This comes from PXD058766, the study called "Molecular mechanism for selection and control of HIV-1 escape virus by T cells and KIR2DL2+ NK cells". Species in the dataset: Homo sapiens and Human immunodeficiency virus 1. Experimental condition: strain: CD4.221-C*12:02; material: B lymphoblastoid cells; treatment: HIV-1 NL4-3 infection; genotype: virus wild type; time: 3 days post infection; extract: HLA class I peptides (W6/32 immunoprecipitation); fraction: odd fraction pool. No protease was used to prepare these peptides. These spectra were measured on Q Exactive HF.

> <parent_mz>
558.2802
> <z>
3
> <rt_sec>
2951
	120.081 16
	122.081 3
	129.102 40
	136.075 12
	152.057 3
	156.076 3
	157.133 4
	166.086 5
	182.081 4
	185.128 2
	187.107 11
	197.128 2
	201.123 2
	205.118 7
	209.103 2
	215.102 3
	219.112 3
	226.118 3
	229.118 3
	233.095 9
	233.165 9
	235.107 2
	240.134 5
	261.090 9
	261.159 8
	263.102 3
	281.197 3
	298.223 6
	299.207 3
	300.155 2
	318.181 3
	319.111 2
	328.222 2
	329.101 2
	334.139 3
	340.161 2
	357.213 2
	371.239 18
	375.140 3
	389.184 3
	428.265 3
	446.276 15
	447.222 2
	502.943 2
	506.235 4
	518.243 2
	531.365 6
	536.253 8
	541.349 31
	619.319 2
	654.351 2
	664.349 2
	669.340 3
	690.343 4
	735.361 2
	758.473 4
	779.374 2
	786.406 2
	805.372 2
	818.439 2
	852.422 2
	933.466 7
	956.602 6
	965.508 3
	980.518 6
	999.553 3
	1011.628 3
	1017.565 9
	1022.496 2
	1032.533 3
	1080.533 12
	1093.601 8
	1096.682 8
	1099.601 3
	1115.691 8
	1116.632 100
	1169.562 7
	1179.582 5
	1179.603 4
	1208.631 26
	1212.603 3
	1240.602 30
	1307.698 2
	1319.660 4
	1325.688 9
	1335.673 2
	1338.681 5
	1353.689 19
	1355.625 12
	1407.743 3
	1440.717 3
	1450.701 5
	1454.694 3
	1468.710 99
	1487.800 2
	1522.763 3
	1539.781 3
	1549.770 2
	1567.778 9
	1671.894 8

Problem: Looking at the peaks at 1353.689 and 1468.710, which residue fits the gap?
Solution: That is a gap of 115.021, so it matches aspartate (D) (residue mass 115.027).

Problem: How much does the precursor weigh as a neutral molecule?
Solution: (m/z − 1.00728) × 3 = 1671.819 Da.

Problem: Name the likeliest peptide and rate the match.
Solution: MEKFKDKDFALDVS [0.99]

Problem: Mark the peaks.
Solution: b12 1468.710, b10 1240.602, b11 1353.689, immonium F 120.081, y2-H2O 187.107, b2 261.090, a2 233.095, b13 1567.778, a11 1325.688, b4 536.253, y2 205.118, b9 1169.562, b12-H2O 1450.701, a13 1539.781, a12 1440.717, a10 1212.603, b3 389.184, int DFA 334.139, b8 1022.496, b6 779.374, b5 664.349, b4-H2O 518.243, b11-H2O 1335.673, b13-H2O 1549.770, int DFAL 447.222, int ALD 300.155